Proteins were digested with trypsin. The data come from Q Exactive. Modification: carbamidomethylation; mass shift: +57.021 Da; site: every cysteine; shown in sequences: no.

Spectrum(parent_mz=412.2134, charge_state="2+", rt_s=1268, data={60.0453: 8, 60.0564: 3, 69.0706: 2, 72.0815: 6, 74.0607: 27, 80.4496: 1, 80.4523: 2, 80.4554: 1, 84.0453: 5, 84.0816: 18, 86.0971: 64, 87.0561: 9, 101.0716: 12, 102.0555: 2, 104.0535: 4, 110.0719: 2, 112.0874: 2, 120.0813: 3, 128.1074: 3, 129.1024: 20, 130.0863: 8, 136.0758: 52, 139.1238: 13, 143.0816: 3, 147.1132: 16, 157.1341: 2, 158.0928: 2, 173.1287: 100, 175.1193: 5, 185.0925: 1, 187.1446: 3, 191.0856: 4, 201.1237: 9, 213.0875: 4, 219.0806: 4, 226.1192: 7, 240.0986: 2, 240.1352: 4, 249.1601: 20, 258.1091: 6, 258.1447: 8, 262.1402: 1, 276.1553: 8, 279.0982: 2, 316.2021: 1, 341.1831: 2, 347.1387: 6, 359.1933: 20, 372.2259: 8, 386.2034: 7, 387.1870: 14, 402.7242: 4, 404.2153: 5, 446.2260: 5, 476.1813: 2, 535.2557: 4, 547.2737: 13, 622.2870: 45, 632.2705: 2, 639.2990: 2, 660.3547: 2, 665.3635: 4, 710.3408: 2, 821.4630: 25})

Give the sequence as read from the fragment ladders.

In neutral form, the 2+ precursor at m/z 412.2134 has a mass of 822.412 Da.

y ions, from the C-terminus, starting at water plus a proton (19.018):
y1 147.1132: +128.0954 = K
y2 262.1402: +115.0270 = D
y3 359.1933: +97.0531 = P
y4 446.2260: +87.0327 = S
y5 547.2737: +101.0477 = T
y6 660.3547: +113.0810 = L/I
Last y ion to MH+: 163.06 = Y

YITSPDK matches; calculated mass 822.412 Da. The ladders do not distinguish L from I.

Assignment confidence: secure, 99%
Assigned peaks: 86.10 imm. L/I; 136.08 imm. Y; 74.06 imm. T; 249.16 a2; 359.19 y3; 129.10 y1-H2O; 84.08 imm. K-NH3; 147.11 y1; 547.27 y5; 130.09 y1-NH3; 60.05 imm. S; 446.23 y4; 660.35 y6; 341.18 y3-H2O; 262.14 y2